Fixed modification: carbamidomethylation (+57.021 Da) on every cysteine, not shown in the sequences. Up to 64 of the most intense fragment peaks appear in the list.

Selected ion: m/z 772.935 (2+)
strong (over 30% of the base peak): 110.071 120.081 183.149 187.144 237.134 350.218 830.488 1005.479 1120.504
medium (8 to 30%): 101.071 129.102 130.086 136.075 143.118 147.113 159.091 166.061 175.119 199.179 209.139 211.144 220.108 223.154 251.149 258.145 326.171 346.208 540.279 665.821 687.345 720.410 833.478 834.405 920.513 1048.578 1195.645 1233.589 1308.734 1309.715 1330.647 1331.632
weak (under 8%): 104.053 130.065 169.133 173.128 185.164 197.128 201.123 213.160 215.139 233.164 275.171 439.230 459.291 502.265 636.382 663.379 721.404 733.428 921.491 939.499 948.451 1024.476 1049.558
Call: VHLFGASLGGFLAQK (0.99)
PTMs: none | Molecular formula: C73H113N19O18 | Calculated mass: 1543.8511 Da | Bonds covered: 10 of 14 | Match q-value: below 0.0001 | Protein's organism: Homo sapiens | Neutral mass: 1543.855 Da
Fragment annotation: 147.11 -> y1 | 275.17 -> y2 | 346.21 -> y3 | 459.29 -> y4 | 663.38 -> y6 | 920.51 -> y9 | 1048.58 -> y11 | 1195.65 -> y12 | 1308.73 -> y13 | 237.13 -> b2 | 350.22 -> b3 | 939.50 -> b10 | 129.10 -> y1-18 | 130.09 -> y1-17 | 258.15 -> y2-17 | 921.49 -> b10-18 | 209.14 -> a2 | 101.07 -> immonium Q | 110.07 -> immonium H | 120.08 -> immonium F
Likely co-fragmented peptide: TIPIDGNFFTYTR, 2+, precursor 772.89. Ions: 175.12 -> y1 | 215.14 -> b2 | 439.23 -> y3 | 540.28 -> y4 | 687.35 -> y5 | 948.45 -> y7 | 1005.48 -> y8 | 1120.50 -> y9 | 1233.59 -> y10 | 1330.65 -> y11

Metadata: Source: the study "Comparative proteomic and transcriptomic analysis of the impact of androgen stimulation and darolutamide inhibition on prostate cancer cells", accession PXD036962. The origin of the sample is Homo sapiens. Conditions of this sample: strain: VCaP; material: prostate cancer cell line. The protease used was trypsin. Data were collected with HCD fragmentation on Q Exactive Plus.